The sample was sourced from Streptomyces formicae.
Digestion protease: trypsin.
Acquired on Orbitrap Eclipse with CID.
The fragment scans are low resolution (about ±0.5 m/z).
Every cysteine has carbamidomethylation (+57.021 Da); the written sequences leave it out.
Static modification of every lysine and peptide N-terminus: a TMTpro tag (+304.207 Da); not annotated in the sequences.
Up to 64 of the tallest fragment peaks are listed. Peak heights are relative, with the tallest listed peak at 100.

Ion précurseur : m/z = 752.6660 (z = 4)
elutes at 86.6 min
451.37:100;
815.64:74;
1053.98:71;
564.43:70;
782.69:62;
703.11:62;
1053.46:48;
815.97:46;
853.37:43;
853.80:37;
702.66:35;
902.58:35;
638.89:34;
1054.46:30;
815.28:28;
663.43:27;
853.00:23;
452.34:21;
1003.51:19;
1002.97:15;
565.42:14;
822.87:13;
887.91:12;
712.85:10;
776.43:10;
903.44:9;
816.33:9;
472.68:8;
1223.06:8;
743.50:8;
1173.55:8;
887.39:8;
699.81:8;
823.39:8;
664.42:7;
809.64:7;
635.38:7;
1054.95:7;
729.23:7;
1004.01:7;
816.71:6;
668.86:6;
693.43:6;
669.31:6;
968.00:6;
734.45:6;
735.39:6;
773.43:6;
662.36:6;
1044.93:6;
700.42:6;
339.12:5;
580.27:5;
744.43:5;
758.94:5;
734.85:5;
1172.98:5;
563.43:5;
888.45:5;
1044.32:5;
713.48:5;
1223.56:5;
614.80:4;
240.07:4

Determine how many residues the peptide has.
Residue count: 22.

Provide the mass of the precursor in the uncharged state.
3006.635 Da, where the mass equals 4 times (m/z − 1.00728).

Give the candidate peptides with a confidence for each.
RPATDVPEVEFVECATPAAVLK, confident, 99%

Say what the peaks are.
451.37 -> y1; 564.43 -> y2; 663.43 -> y3; 734.45 -> y4; 902.58 -> y6; 472.68 -> b6^2; 635.38 -> b9^2; 773.43 -> b11^2; 822.87 -> b12^2; 887.91 -> b13^2; 1002.97 -> b15^2; 1053.98 -> b16^2; 1173.55 -> b19^2; 1223.06 -> b20^2; 713.48 -> b4-17; 452.34 -> y1+i; 565.42 -> y2+i; 664.42 -> y3+i; 903.44 -> y6+i

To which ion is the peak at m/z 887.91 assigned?
That's b13^2 at m/z 887.91, in other words the first 13 residues (RPATDVPEVEFVE), charge 2+.